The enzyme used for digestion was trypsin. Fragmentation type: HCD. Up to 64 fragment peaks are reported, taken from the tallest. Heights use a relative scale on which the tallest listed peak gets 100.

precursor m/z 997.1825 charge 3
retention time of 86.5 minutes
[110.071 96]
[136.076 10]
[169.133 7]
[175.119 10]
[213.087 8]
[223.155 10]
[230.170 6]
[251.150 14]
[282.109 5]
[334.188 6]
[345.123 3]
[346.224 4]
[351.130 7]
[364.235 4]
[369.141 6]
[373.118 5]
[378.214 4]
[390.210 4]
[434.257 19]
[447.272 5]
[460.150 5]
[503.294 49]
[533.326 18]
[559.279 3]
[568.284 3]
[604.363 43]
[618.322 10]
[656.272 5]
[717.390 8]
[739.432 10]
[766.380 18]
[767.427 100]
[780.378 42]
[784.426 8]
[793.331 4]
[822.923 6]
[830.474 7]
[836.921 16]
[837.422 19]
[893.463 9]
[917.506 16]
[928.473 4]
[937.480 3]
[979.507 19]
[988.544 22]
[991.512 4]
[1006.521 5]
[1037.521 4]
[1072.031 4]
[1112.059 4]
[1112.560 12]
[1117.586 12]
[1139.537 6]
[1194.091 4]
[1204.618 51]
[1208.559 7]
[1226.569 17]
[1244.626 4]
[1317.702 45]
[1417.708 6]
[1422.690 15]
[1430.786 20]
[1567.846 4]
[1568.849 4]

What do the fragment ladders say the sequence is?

Precursor m/z 997.1825, charge 3+, neutral mass 2988.526 Da.

y ladder as read from the C-terminus, with water plus a proton (19.018) as the base:
y1 175.119: +156.101 = R
y3 390.210: +215.091 = a gap (could be N + T, or Q + S, in either order)
y4 503.294: +113.084 = L/I
y5 618.322: +115.028 = D
y6 717.390: +99.068 = V
y7 830.474: +113.084 = L/I
y8 917.506: +87.032 = S
y9 988.544: +71.038 = A
y10 1117.586: +129.042 = E
y11 1204.618: +87.032 = S
y12 1317.702: +113.084 = L/I
y13 1430.786: +113.084 = L/I
y14 1567.846: +137.060 = H
The gap from the last y ion to the whole peptide (MH+) is 1421.69, which corresponds to an unresolved gap

For the b series, read from the N-terminus and start from a proton (1.007):
b1 434.257: +433.250 = E with the terminal +304.21
b2 533.326: +99.069 = V
b3 604.363: +71.037 = A
b4 767.427: +163.064 = Y
b6 979.507: +212.080 = a gap (could be D + P, in either order)
b7 1139.537: +160.030 = C(+57.02)
b8 1226.569: +87.032 = S
b10 1422.690: +196.121 = a gap (could be P + V, in either order)

Reading, N- to C-terminus: [TMTpro]-EVAY<212.080>C[Carbamidomethyl]S<196.121>HLLSEASLVDL<215.091>R (unresolved stretches are given as masses). Any L could be I.

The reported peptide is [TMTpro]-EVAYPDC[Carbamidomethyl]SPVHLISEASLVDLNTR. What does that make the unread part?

PD accounts for the 212.080 gap (calc. 212.080).
PV accounts for the 196.121 gap (calc. 196.121).
NT accounts for the 215.091 gap (calc. 215.091).
Calculated mass 2988.519 Da; observed 2988.526 Da.

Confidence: firm, 99%
Peaks accounted for:
ion	m/z
H immonium	110.071
Y immonium	136.076
y(1)	175.119
internal-PD	213.087
internal-HL-CO	223.155
internal-HL	251.150
internal-PVH	334.188
internal-C[Carbamidomethyl]SP	345.123
internal-HLI	364.235
internal-PDC[Carbamidomethyl]	373.118
y(3)	390.210
b(1)	434.257
internal-PVHL	447.272
internal-PDC[Carbamidomethyl]S	460.150
y(4)	503.294
b(2)	533.326
b(3)	604.363
y(5)	618.322
internal-PDC[Carbamidomethyl]SPV	656.272
y(6)	717.390
a(4)	739.432
b(4)	767.427
b(11)++	780.378
y(14)++	784.426
y(7)	830.474
b(12)++	836.921
b(12)++ 13C	837.422
b(13)++	893.463
y(8)	917.506
b(6)	979.507
y(9)	988.544
p-NH3+++	991.512
y(20)++	1112.059
y(10)	1117.586
b(7)	1139.537
y(11)	1204.618
b(8)-H2O	1208.559
b(8)	1226.569
y(12)	1317.702
b(10)	1422.690
y(13)	1430.786
y(14)	1567.846
y(14) 13C	1568.849